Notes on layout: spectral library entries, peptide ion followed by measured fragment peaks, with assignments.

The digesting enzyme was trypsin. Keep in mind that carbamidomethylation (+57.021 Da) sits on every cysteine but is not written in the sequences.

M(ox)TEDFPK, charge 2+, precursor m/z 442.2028
BEGIN PEAKS
(120.086, 50)
(129.114, 22)
(226.164, 28)
(244.175, 100)
(262.145, 24)
(285.138, 22)
(391.237, 28) y3
(506.259, 45) y4
(553.286, 17)
(635.297, 22) y5
(746.356, 29)
END PEAKS
Probability: 0.99